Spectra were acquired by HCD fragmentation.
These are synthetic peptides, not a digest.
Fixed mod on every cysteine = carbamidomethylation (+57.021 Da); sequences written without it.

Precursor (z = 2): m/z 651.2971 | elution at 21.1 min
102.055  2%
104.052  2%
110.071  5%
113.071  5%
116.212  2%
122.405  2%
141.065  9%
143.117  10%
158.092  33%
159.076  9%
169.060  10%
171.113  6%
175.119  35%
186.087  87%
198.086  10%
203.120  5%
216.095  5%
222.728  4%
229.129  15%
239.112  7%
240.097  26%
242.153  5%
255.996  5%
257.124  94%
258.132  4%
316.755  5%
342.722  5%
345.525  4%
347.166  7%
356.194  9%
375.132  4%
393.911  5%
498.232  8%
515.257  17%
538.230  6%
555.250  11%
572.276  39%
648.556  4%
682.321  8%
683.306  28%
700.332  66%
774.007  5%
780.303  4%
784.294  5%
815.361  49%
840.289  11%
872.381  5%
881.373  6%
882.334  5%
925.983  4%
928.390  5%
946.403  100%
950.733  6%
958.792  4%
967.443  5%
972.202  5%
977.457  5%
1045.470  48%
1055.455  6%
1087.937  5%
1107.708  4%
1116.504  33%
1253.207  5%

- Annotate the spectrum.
  104.05 = immonium M; 143.12 = int. AV-CO; 158.09 = a2+; 169.06 = b2-NH3+; 171.11 = int. AV; 175.12 = y1+; 186.09 = b2+; 229.13 = a3+; 239.11 = b3-H2O+; 240.10 = b3-NH3+; 257.12 = b3+; 347.17 = y3+; 356.19 = b4+; 375.13 = int. MDQ; 498.23 = y5-NH3+; 515.26 = y5+; 555.25 = y6-NH3+; 572.28 = y6+; 682.32 = y7-H2O+; 683.31 = y7-NH3+; 700.33 = y7+; 815.36 = y8+; 928.39 = y9-H2O+; 946.40 = y9+; 1045.47 = y10+; 1116.50 = y11+

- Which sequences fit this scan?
  #1 NAAVMDQGPAGDR (prob. 0.99)

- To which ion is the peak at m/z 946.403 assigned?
  m/z 946.403: y9+, the last 9 residues (MDQGPAGDR), charge 1+.

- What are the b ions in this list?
  b2, b3 and b4.